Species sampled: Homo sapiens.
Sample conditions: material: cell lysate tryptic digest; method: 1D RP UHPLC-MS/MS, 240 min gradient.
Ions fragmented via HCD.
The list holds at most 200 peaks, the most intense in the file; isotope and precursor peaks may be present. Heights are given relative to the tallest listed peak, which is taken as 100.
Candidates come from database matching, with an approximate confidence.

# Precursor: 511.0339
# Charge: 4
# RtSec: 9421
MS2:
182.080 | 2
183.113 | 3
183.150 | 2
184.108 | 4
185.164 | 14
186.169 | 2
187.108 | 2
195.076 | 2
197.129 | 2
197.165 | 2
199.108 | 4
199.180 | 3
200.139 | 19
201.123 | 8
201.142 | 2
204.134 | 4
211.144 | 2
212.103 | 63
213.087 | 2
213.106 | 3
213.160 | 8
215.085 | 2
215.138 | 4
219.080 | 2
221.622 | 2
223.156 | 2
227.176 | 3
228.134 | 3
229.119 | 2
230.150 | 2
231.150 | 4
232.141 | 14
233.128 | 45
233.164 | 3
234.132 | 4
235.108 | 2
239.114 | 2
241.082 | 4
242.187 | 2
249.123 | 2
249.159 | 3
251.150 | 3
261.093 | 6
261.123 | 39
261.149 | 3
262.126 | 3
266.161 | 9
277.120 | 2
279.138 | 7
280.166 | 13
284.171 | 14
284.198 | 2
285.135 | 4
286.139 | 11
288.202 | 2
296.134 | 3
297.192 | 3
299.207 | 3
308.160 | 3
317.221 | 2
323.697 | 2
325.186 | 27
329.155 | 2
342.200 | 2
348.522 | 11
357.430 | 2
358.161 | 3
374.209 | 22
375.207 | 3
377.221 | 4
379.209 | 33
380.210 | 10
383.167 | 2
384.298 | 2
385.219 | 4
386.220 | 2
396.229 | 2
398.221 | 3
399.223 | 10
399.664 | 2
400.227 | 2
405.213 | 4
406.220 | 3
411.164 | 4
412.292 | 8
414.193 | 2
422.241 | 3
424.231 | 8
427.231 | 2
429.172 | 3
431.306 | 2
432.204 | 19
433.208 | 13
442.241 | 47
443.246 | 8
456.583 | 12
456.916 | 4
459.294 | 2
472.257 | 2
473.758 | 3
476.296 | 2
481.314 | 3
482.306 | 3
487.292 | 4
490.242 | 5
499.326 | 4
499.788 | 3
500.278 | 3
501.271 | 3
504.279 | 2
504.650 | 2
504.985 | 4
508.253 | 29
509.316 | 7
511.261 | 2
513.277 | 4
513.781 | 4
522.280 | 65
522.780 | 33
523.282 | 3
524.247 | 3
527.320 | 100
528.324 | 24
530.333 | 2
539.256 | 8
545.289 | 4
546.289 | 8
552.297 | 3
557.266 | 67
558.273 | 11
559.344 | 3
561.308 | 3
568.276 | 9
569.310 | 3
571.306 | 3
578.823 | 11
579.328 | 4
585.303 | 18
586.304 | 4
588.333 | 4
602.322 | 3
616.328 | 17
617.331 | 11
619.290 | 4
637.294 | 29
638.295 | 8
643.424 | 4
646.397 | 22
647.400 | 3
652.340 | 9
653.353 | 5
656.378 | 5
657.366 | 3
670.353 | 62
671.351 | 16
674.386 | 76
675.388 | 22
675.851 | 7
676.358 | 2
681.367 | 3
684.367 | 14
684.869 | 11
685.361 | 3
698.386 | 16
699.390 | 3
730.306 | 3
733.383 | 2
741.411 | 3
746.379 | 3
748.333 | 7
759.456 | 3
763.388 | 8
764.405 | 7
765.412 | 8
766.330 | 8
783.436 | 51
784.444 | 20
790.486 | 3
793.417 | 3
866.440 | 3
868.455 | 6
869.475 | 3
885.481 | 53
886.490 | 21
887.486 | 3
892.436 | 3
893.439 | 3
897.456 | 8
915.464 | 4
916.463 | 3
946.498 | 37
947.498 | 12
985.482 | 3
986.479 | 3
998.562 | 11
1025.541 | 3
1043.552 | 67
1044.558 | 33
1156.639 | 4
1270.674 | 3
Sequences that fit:
1. KLGLDFPNLPYLIDGTHK (99%)
Mods: none | Chemical formula: C96H149N23O26 | Calculated monoisotopic mass: 2040.1044 Da | Error: +1.0 ppm | Share of listed intensity explained: 73% | Source protein: Glutathione S-transferase Mu 2 (GSTM2, P28161) | Residues: 52-69 | Taxon: Homo sapiens | Measured neutral mass: 2040.106 Da
Ions assigned: int. LP-CO at 183.15; y(3)-H2O^2 at 184.11; int. LI-CO at 199.18; int. NL-CO at 200.14; int. LD-CO at 201.12; int. NL-CO M+1 at 201.14; int. LP at 211.14; int. PN at 212.10; int. PN M+1 at 213.11; y(4)^2 at 221.62; int. LI at 227.18; int. NL at 228.13; int. LD at 229.12; int. PY-CO at 233.13; int. PY-CO M+1 at 234.13; int. TH at 239.11; b(2) at 242.19; int. PY at 261.12; int. PY M+1 at 262.13; y(2)-H2O at 266.16; y(5)^2 at 279.14; y(2) at 284.17; int. LGL at 284.20; int. GLD at 286.14; int. GTH at 296.13; b(3) at 299.21; int. PNL at 325.19; int. LID at 342.20; y(9)^3 at 348.52; int. LPY at 374.21; b(7)-H2O^2 at 377.22; a(4) at 384.30; y(3) at 385.22; y(3) M+1 at 386.22; int. LGLD at 399.22; int. LGLD M+1 at 400.23; int. DGTH at 411.16; b(4) at 412.29; int. PNLP at 422.24; y(11)^3 at 424.23; int. GLDF at 433.21; y(4) at 442.24; y(4) M+1 at 443.25; y(12)^3 at 456.58; y(12)^3 M+1 at 456.92; int. FPNL at 472.26; y(8)^2 at 473.76; int. LPYL at 487.29; a(5) at 499.33; b(9)^2 at 499.79; y(9)-H2O^2 at 513.28; y(9)-H2O^2 M+1 at 513.78; y(9)^2 at 522.28; y(9)^2 M+1 at 522.78; y(9)^2 M+2 at 523.28; b(5) at 527.32; b(5) M+1 at 528.32; y(5)-H2O at 539.26; y(5) at 557.27; y(5) M+1 at 558.27; y(10)^2 at 578.82; y(10)^2 M+1 at 579.33; int. PNLPY at 585.30; int. PNLPY M+1 at 586.30; int. PYLID at 602.32; a(6) at 646.40; a(6) M+1 at 647.40; y(6)-H2O at 652.34; b(6)-H2O at 656.38; b(6)-NH3 at 657.37; y(6) at 670.35; y(6) M+1 at 671.35; b(6) at 674.39; b(6) M+1 at 675.39; y(12)-NH3^2 at 675.85; y(12)-NH3^2 M+1 at 676.36; y(12)^2 at 684.37; y(12)^2 M+1 at 684.87; int. PNLPYL at 698.39; int. PNLPYL M+1 at 699.39; y(7) at 783.44; y(7) M+1 at 784.44; b(8)-NH3 at 868.46; b(8) at 885.48; b(8) M+1 at 886.49; b(8) M+2 at 887.49; y(8) at 946.50; y(8) M+1 at 947.50; b(9) at 998.56; y(9)-H2O at 1025.54; y(9) at 1043.55; y(9) M+1 at 1044.56; y(10) at 1156.64; y(11) at 1270.67